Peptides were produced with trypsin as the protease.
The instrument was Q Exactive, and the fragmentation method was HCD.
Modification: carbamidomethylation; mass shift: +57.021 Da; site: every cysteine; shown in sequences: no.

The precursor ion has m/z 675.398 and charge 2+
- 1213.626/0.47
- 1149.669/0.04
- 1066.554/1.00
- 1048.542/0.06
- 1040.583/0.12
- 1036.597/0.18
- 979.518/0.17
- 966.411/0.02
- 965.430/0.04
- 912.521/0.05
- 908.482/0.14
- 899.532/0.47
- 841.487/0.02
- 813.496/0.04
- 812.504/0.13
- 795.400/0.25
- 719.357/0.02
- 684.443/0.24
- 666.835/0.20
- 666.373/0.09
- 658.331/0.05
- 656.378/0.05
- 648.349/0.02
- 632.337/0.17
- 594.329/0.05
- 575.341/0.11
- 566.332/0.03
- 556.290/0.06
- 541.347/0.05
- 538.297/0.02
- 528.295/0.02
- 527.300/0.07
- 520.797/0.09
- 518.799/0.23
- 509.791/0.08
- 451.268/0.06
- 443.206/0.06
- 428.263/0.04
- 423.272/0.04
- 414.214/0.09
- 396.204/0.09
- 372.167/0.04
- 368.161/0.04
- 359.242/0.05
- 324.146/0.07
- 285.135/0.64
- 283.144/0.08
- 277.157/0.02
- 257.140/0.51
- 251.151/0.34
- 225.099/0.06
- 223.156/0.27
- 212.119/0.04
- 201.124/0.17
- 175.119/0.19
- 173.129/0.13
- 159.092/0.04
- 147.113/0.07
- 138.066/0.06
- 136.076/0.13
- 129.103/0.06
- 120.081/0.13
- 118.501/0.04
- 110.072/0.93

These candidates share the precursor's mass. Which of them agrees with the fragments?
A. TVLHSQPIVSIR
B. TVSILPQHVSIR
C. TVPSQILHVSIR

A fits best. The b and y ions that match come to 11 for A, 4 for B and 4 for C.

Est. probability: 99%
Assigned peaks:
  110.072 immonium H
  173.129 a2
  175.119 y1
  201.124 b2
  423.272 a4
  451.268 b4
  509.791 y9-H2O^2+
  518.799 y9^2+
  538.297 b5
  566.332 y10-H2O^2+
  575.341 y10^2+
  648.349 b6-H2O
  684.443 y6
  812.504 y7
  899.532 y8
  1036.597 y9
  1149.669 y10
Likely also present: HFSALYGSEALR, 2+, precursor 675.84. Ions: b2 285.135, y3 359.242, b3 372.167, b4 443.206, b5 556.290, y6 632.337, b6 719.357, y7 795.400, y8 908.482, y9 979.518, y10 1066.554, y11 1213.626